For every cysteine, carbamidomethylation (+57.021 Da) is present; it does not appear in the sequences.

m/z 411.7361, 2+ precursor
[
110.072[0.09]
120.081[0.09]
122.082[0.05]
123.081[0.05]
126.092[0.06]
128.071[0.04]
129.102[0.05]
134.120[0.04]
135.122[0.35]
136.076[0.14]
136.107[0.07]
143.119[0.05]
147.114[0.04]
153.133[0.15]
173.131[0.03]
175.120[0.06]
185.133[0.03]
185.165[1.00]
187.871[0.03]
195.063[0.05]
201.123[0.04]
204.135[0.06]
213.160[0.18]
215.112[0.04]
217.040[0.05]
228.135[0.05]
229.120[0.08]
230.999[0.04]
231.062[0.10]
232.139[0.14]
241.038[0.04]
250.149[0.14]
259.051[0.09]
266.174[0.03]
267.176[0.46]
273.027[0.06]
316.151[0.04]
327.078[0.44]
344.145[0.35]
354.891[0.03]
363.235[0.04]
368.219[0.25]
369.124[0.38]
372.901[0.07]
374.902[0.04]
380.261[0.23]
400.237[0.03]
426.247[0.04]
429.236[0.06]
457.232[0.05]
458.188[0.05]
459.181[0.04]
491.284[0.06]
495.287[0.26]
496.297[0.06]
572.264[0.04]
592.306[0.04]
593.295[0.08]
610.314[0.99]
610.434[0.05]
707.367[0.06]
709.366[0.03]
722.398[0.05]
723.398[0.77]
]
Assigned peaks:
  153.133 y(1)
  267.176 y(2)
  380.261 y(3)
  495.287 y(4)
  610.314 y(5)
  723.398 y(6)
  213.160 b(2)
  135.122 y(1)-H2O
  136.107 y(1)-NH3
  250.149 y(2)-NH3
  363.235 y(3)-NH3
  592.306 y(5)-H2O
  185.165 a(2)
  201.123 int. LD-CO
  228.135 int. LN
  229.120 int. LD
  231.062 int. DD
  344.145 int. LDD
  457.232 int. LDDL
  458.188 int. DDLN
Candidates:
* VLDDLNK[+6.0201] 99%
Chemical formula: C29[13C]6H61N9O13
Calculated mass: 821.4590 Da
Explained intensity: 62%
Cleavages seen: 6 of 6
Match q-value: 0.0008
From protein: Estradiol 17 beta-dehydrogenase 5 (Akr1c6, P70694)
Order not shown by the fragments: none

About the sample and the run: Source species: Mus musculus. The study asks how the mitochondrial enzyme ACSF3 drives daily rhythms of protein lysine malonylation and hepatic metabolism. Livers from control shRNA and Acsf3 knockdown mice were collected around the clock, spiked with a common heavy SILAC liver reference, and malonylated peptides were enriched and quantified. Conditions of this sample: material: liver; genotype: Acsf3 knockdown (sh-Acsf3); time: 21 hour; extract: anti-malonyl-lysine antibody enrichment; spike-in: heavy SILAC liver reference mix. Cleaved with trypsin. Mass spectrometer Orbitrap Exploris 480, fragmentation HCD.